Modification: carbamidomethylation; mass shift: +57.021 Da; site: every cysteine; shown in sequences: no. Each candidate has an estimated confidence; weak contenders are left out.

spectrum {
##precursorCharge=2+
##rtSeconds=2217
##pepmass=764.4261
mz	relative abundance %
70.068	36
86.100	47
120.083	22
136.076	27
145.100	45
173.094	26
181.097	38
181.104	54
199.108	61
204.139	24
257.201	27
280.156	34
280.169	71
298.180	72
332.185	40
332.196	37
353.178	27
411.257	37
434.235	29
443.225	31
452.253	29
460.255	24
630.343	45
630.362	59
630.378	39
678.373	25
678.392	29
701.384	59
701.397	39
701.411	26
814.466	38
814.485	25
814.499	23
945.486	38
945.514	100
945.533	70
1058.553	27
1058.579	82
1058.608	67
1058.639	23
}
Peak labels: 70.068 is imm(P) | 145.100 is a2 | 173.094 is b2 | 204.139 is y2 | 280.169 is int(PTV-H2O) | 298.180 is int(PTV) | 332.196 is y4 | 353.178 is b4-H2O | 443.225 is y5-NH3 | 452.253 is b5-H2O | 460.255 is y5 | 630.362 is y7 | 678.392 is y14^2 | 701.397 is y8 | 814.485 is y9 | 945.514 is y10 | 1058.608 is y11
Sequence: TAPTVIMLAGLQGAGK 0.99
Modified residues: none
Precursor error: -7.5 ppm
Bonds covered: 9 of 15
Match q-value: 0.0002
Protein: Signal recognition particle protein (ffh, A0A927BL72)
Organism: Streptomyces globisporus
Neutral mass: 1526.838 Da
Residues the ladder does not order: T1-A2, P3-V5, G10-L11, G13-A14, G15-K16

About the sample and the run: The biological material was derived from Streptomyces globisporus. The sample was digested using trypsin. MS/MS acquired on TripleTOF 5600.